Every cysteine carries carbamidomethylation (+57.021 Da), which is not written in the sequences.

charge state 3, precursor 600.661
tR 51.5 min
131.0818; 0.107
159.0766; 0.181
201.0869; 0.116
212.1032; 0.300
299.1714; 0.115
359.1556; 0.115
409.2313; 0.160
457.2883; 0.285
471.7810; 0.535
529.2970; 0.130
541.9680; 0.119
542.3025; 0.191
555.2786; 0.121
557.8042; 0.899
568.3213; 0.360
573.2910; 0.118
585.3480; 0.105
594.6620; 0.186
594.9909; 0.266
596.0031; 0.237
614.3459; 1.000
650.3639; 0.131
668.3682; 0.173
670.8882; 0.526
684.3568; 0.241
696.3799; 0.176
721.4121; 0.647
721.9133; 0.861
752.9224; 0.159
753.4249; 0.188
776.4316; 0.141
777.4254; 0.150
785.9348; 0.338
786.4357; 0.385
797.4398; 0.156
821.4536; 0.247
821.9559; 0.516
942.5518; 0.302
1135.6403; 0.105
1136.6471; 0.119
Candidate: ASAQ(deam)TLLGDPFLQPGKR
Match confidence: 99%
Modifications: deamidation on Q4 | Elemental formula: C80H130N22O25 | Theoretical neutral mass: 1798.9577 Da | Intensity explained: 75% | Backbone bonds with an ion: 10 of 16 | Source protein: Mitogen-activated protein kinase kinase kinase 6 (MAP3K6, O95382) | Protein positions: 895-911 | Protein's organism: Homo sapiens | Observed mass: 1798.961 Da
Assignments: a(2) at 131.0818, b(2) at 159.0766, internal AQ(deam) at 201.0869, b(3)-H2O at 212.1032, b(4) at 359.1556, y(4) at 457.2883, y(8)++ at 471.7810, y(9)++ at 529.2970, b(6)-H2O at 555.2786, y(10)++ at 557.8042, y(5)-NH3 at 568.3213, b(6) at 573.2910, y(5) at 585.3480, prec-H2O+++ at 594.6620, prec-NH3+++ at 594.9909, y(11)++ at 614.3459, b(7)-H2O at 668.3682, y(12)++ at 670.8882, y(13)++ at 721.4121, y(13)++ iso1 at 721.9133, y(14)-NH3++ at 777.4254, y(14)++ at 785.9348, y(14)++ iso1 at 786.4357, y(15)++ at 821.4536, y(8) at 942.5518

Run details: The sample originates from Homo sapiens. The digestion used trypsin. These are HCD spectra.